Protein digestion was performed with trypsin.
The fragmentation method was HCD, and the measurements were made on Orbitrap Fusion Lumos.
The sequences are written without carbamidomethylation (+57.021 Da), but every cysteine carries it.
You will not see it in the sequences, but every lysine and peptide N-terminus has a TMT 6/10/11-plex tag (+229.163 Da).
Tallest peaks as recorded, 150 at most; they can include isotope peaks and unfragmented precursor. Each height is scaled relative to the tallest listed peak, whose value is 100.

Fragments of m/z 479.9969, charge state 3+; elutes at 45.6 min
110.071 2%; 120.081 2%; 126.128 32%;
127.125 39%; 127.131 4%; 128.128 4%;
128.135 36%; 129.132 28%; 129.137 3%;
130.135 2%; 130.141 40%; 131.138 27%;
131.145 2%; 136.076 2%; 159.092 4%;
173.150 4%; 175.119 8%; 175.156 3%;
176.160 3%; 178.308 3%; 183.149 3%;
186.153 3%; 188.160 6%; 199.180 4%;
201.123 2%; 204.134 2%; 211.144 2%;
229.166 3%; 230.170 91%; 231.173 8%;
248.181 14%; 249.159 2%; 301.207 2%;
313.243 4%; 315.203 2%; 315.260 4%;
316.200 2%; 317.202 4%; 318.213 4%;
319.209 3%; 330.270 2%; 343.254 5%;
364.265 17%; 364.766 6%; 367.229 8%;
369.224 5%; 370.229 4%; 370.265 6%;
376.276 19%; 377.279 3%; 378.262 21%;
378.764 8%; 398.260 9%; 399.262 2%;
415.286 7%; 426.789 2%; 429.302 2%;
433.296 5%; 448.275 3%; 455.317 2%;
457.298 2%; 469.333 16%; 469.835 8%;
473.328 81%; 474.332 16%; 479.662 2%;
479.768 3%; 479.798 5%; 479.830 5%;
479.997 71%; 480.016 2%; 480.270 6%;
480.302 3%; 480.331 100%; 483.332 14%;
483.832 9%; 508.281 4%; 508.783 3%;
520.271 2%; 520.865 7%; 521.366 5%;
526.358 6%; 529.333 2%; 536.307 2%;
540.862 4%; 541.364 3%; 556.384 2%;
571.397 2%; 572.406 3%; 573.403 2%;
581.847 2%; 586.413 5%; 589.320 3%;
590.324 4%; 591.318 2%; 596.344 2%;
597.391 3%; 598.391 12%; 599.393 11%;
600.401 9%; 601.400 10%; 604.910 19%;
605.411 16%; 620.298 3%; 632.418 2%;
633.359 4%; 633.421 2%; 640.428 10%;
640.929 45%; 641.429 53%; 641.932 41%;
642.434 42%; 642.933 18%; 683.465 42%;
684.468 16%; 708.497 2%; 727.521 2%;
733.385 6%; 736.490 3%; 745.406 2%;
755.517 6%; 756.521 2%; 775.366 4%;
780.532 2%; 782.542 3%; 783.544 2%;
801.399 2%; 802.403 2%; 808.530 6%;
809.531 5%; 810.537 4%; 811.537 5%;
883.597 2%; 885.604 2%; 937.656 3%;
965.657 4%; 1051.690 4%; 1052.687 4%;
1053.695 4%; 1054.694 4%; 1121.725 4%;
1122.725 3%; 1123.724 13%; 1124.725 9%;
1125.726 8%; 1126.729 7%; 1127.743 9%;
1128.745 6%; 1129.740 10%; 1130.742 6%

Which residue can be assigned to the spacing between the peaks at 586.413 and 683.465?
A gap of 97.052 fits proline (P), residue mass 97.053.

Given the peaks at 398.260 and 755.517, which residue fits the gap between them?
The gap is 357.257, which matches lysine (K) with a TMT 6/10/11-plex tag, residue mass 357.258.

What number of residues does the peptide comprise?
A total of 7 residues.

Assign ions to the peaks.
- tag reporter, 126.128
- tag reporter, 127.125
- tag reporter, 127.131
- tag reporter, 128.128
- tag reporter, 128.135
- tag reporter, 129.132
- tag reporter, 129.137
- tag reporter, 130.135
- tag reporter, 130.141
- tag reporter, 131.138
- tag reporter, 131.145
- intact tag, 230.170
- intact tag iso1, 231.173
- a2, 370.265
- y1, 376.276
- y1 iso1, 377.279
- b3^2+, 378.262
- b3^2+ iso1, 378.764
- b2, 398.260
- b2 iso1, 399.262
- b4^2+, 426.789
- y2-18, 455.317
- y2, 473.328
- y2 iso1, 474.332
- precursor^3+, 479.997
- b5^2+, 483.332
- b5^2+ iso1, 483.832
- y5^2+, 520.865
- y5^2+ iso1, 521.366
- int. AKP, 526.358
- y6^2+, 556.384
- y3, 586.413
- y4, 683.465
- y4 iso1, 684.468
- a3, 727.521
- b3, 755.517
- b3 iso1, 756.521
- a5, 937.656
- b5, 965.657

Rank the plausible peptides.
PAKPLPK
Reliability: 99%
Other candidates: none found

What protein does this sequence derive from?
UDP-glucuronosyltransferase 2B17 (Ugt2b17, P17717), residues 285 to 291 (shared; other genes: 11).

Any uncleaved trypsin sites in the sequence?
Zero.